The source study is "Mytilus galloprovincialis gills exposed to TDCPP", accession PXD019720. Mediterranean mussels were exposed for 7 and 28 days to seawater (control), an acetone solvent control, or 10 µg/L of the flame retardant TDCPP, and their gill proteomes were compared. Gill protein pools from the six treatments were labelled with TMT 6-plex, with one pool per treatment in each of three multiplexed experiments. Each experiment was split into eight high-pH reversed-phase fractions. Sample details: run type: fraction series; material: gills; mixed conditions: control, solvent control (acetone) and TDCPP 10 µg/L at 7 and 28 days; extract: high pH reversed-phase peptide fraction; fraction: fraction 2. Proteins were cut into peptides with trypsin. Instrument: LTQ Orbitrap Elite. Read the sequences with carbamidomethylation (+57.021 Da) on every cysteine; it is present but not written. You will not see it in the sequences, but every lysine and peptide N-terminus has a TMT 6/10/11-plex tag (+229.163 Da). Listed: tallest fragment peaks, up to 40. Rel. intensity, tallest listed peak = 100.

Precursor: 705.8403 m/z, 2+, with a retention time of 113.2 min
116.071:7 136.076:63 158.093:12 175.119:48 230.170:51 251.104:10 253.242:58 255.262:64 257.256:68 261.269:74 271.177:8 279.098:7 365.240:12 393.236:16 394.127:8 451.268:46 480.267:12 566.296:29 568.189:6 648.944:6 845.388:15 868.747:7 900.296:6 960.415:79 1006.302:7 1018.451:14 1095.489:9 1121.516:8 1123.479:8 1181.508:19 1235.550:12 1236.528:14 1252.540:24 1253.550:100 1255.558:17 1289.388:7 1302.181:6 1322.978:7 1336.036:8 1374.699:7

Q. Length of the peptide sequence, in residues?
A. A total of 9 residues.

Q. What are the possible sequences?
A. YSSYDDYLR - firm

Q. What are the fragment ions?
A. 175.119: y(1), 451.268: y(3), 566.296: y(4), 1018.451: y(8), 393.236: b(1), 480.267: b(2), 845.388: b(5), 960.415: b(6), 1123.479: b(7), 158.093: y(1)-17, 271.177: y(2)-17, 365.240: a(1), 1095.489: a(7), 394.127: internal YDD, 136.076: imm. Y, 230.170: cleaved tag

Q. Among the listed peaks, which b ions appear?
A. b1, b2, b5, b6 and b7.

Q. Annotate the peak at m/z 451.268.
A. At m/z 451.268: y(3), corresponding to the last 3 residues (YLR), charge 1+.